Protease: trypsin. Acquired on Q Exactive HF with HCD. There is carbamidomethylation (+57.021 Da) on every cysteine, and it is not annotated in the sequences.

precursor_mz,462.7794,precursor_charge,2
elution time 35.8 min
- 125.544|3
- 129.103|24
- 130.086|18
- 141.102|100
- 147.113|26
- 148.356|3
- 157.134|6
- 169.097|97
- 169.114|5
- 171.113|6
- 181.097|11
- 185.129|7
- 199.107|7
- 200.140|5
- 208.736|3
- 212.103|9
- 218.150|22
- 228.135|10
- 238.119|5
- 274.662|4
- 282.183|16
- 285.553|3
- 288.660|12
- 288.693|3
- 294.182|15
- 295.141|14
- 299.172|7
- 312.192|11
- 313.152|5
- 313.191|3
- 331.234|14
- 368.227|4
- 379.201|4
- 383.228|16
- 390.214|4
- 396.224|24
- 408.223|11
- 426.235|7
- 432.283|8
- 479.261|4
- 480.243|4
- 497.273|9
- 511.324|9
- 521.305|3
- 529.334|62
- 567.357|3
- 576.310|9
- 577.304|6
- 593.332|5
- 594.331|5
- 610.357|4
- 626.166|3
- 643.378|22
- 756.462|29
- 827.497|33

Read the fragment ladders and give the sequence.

Precursor at m/z 462.7794 and 2+, hence neutral mass 923.544 Da.

Stepping through the y ions from the C-terminus, beginning from water plus a proton (19.018):
y1 147.113: +128.095 = K
y2 218.150: +71.037 = A
y3 331.234: +113.084 = L/I
y4 432.283: +101.049 = T
y5 529.334: +97.051 = P
y6 643.378: +114.044 = N
y7 756.462: +113.084 = L/I
y8 827.497: +71.035 = A
What is left from the last y ion to MH+: 97.05 = P

Start at 1.007 (a proton) and follow the b series from the N-terminus:
b2 169.097: +168.090 = a gap consistent with A + P
b3 282.183: +113.086 = L/I
b4 396.224: +114.041 = N

The match is the peptide PALNPTLAK. Its calculated mass is 923.544 Da. Note that the steps do not separate L from I.

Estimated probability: 0.99
Peak annotations: y1-H2O (129.10), y1-NH3 (130.09), a2 (141.10), y1 (147.11), internal AL-CO (157.13), b2 (169.10), internal PT-CO (171.11), internal PT-H2O (181.10), internal AL (185.13), internal PT (199.11), y2-H2O (200.14), internal NP (212.10), y2 (218.15), internal LN (228.14), b3 (282.18), internal PTL-H2O (294.18), internal NPT-H2O (295.14), internal ALN (299.17), internal PTL (312.19), internal NPT (313.15), y6-H2O(2+) (313.19), y3 (331.23), a4 (368.23), b4-NH3 (379.20), internal PTLA (383.23), b4 (396.22), internal LNPT (426.24), y4 (432.28), y5-H2O (511.32), y5 (529.33), b6-H2O (576.31), b6-NH3 (577.30), y6 (643.38), y7 (756.46), y8 (827.50)